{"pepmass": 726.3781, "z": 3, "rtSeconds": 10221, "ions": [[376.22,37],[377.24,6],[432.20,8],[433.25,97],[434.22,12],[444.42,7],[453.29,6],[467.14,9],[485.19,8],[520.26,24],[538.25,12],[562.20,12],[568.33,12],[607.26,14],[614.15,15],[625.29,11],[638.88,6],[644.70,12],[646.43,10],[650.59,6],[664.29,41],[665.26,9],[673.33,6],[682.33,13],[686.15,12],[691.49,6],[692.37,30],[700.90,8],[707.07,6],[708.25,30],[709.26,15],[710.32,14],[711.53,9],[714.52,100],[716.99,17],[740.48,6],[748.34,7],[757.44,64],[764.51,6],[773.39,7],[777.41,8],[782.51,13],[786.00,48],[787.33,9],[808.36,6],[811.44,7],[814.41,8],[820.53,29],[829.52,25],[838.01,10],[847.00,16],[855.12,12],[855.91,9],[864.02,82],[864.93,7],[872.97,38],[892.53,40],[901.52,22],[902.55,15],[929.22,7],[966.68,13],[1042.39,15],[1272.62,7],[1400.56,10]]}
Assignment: NLQEEISDLTEQLGSSGK[TMT6plex]
How sure: firm
Other contenders: n/a
Mods: a TMT 6/10/11-plex tag on K18; Theoretical neutral mass: 2176.1062 Da; Error: +2.9 ppm; Intensity explained: 68%; Bonds covered: 12 of 17; Source protein: Myosin-7 (MYH7, P12883); Location: 1504-1521; Order not shown by the fragments: N1-E4, I6-S7, T10-E11
Peak labels: 376.22 -> y(1); 377.24 -> y(1) isotope; 433.25 -> y(2); 434.22 -> y(2) isotope; 453.29 -> y(7)++; 467.14 -> b(4)-H2O; 485.19 -> b(4); 520.26 -> y(3); 568.33 -> y(9)++; 607.26 -> y(4); 614.15 -> b(5); 625.29 -> y(10)++; 664.29 -> y(5); 665.26 -> y(5) isotope; 673.33 -> y(11)-H2O++; 682.33 -> y(11)++; 700.90 -> b(12)++; 716.99 -> y(12)-H2O++; 748.34 -> b(13)-H2O++; 757.44 -> b(13)++; 773.39 -> y(13)-H2O++; 777.41 -> y(6); 782.51 -> y(13)++; 786.00 -> b(14)++; 814.41 -> b(7); 820.53 -> b(15)-H2O++; 829.52 -> b(15)++; 838.01 -> y(14)-H2O++; 847.00 -> y(14)++; 864.02 -> b(16)-H2O++; 872.97 -> b(16)++; 892.53 -> b(17)-H2O++; 901.52 -> b(17)++; 929.22 -> b(8); 1042.39 -> b(9); 1272.62 -> b(11); 1400.56 -> b(12)

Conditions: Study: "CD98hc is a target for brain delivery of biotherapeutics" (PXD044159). The biological source of the sample is Homo sapiens. Proteolysis was carried out with trypsin. Fragmentation by CID; spectra measured on Orbitrap Fusion. Fragments were measured at unit resolution, so match them within 0.5 m/z.